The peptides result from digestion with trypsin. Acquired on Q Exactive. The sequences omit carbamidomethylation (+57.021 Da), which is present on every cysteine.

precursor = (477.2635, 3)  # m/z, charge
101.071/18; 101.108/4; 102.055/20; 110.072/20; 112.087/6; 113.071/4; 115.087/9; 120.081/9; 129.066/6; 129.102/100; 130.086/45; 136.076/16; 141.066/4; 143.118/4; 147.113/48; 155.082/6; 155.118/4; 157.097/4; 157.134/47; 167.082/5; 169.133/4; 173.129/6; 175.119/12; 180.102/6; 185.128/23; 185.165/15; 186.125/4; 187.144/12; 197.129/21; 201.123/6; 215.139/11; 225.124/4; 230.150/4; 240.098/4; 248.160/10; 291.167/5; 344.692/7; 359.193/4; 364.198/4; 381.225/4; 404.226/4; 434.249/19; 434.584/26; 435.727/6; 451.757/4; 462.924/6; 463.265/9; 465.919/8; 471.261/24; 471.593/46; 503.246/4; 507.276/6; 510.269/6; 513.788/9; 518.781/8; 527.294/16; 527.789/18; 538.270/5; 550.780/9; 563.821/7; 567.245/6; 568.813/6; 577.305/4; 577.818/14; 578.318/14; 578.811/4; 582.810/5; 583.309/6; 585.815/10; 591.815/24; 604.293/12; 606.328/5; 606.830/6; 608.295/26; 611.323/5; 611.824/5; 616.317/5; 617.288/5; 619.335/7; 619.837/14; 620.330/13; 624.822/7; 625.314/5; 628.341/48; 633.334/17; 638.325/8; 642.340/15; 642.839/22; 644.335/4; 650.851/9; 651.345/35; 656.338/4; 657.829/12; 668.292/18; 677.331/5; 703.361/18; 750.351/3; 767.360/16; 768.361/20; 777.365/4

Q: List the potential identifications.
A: ELREQLREQTK
Chance of being right: 99%

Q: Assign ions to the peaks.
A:
- 147.11: y1 +K
- 248.16: y2 +T
- 451.76: y7++
- 434.25: y10+++ +LRE
- 656.34: b5
- 463.27: b7++ +LR
- 527.79: b8++ +E
- 591.82: b9++ +Q
- 642.34: b10++ +T
- 129.10: y1-H2O
- 130.09: y1-NH3
- 230.15: y2-H2O
- 359.19: y3-NH3
- 180.10: y3-NH3++
- 644.34: y5-NH3
- 507.28: y8-H2O++
- 585.82: y9-NH3++
- 225.12: b2-H2O
- 381.23: b3-H2O
- 510.27: b4-H2O
- 638.33: b5-H2O
- 518.78: b8-H2O++
- 582.81: b9-H2O++
- 633.33: b10-H2O++
- 102.06: a1
- 215.14: a2
- 628.34: a5
- 471.26: precursor-H2O+++
- 471.59: precursor-NH3+++
- 527.29: LREQ internal
- 101.07: imm Q
- 101.11: imm K
- 112.09: imm R-NH3
- 434.58: y10+++ iso1
- 583.31: b9-H2O++ iso1
- 642.84: b10++ iso1